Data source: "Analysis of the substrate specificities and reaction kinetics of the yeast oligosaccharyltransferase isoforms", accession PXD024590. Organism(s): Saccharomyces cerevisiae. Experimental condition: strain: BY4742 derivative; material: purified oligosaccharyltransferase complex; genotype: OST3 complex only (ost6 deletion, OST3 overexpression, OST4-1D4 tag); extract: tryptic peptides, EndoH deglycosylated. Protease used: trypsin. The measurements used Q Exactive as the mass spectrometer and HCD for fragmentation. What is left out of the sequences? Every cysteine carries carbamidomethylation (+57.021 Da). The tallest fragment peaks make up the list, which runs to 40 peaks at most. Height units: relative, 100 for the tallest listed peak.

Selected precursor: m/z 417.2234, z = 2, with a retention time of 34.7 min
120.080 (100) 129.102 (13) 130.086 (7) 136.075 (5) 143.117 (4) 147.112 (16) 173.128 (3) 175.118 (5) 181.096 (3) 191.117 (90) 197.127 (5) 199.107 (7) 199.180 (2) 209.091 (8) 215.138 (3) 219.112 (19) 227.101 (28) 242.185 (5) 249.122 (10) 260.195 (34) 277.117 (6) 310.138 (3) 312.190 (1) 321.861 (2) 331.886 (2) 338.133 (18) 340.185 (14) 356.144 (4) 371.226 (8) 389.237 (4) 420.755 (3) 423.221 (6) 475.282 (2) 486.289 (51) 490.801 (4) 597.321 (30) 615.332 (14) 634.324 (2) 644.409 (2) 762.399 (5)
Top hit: AFEPEIK
Assignment confidence: 99%
Elemental formula: C39H60N8O12
Theoretical neutral mass: 832.4331 Da
Precursor error: -1.0 ppm
Share of listed intensity explained: 89%
Bond coverage: 6 of 6
From protein: Dolichyl-diphosphooligosaccharide--protein glycosyltransferase subunit SWP1 (SWP1, Q02795)
Protein positions: 95-101
Neutral mass: 832.432 Da
Peptide ends: one end was not made by the enzyme
Annotated peaks:
120.080 (100)(imm. F) 129.102 (13)(y1-H2O) 130.086 (7)(y1-NH3) 136.075 (5)(unknown) 143.117 (4)(unknown) 147.112 (16)(y1) 173.128 (3)(unknown) 175.118 (5)(unknown) 181.096 (3)(unknown) 191.117 (90)(a2) 197.127 (5)(unknown) 199.107 (7)(internal EP-CO) 199.180 (2)(unknown) 209.091 (8)(internal EP-H2O) 215.138 (3)(unknown) 219.112 (19)(b2) 227.101 (28)(internal EP) 242.185 (5)(y2-H2O) 249.122 (10)(internal FE-CO) 260.195 (34)(y2) 277.117 (6)(internal FE) 310.138 (3)(unknown) 312.190 (1)(unknown) 321.861 (2)(unknown) 331.886 (2)(unknown) 338.133 (18)(internal EPE-H2O) 340.185 (14)(internal PEI) 356.144 (4)(internal EPE) 371.226 (8)(y3-H2O) 389.237 (4)(y3) 420.755 (3)(unknown) 423.221 (6)(unknown) 475.282 (2)(unknown) 486.289 (51)(y4) 490.801 (4)(unknown) 597.321 (30)(y5-H2O) 615.332 (14)(y5) 634.324 (2)(unknown) 644.409 (2)(unknown) 762.399 (5)(y6)